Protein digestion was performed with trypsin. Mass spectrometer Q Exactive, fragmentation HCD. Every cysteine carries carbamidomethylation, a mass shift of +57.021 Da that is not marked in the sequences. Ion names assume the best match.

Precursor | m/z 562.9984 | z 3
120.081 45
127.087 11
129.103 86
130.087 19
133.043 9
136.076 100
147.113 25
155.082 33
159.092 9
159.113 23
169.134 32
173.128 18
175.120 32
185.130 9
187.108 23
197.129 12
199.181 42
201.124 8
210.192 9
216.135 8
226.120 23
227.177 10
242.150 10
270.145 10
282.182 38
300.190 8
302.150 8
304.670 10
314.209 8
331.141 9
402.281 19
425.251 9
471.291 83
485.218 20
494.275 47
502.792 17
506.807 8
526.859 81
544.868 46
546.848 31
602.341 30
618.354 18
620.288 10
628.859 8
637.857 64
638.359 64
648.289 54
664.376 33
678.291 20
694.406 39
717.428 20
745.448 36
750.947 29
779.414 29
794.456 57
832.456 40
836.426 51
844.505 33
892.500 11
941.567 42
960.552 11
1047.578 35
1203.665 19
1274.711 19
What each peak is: {"147.113": "y1 +K", "402.281": "y3 +RV", "618.354": "y5 +TD", "717.428": "y6 +V", "832.456": "y7 +D", "960.552": "y8 +K", "1047.578": "y9 +S", "1203.665": "y11 +GV", "602.341": "y11^2+", "1274.711": "y12 +A", "637.857": "y12^2+", "694.406": "y13^2+ +I", "750.947": "y14^2+ +L", "794.456": "y15^2+ +S", "187.108": "b2 +VS", "300.190": "b3 +L", "129.103": "y1-18", "130.087": "y1-17", "628.859": "y12-18^2+", "282.182": "b3-18", "159.113": "a2", "242.150": "int(IAG)", "314.209": "int(SLI)", "638.359": "y12^2+ 13C"}
Best hit: VSLIAGVSKDVTDRVK (confidence 0.99)
Modified residues: none | Theoretical neutral mass: 1685.9676 Da | Mass error: +3.4 ppm | Explained intensity: 39% | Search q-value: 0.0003 | Stretches of unproven order: G6-V7, T12-D13, R14-V15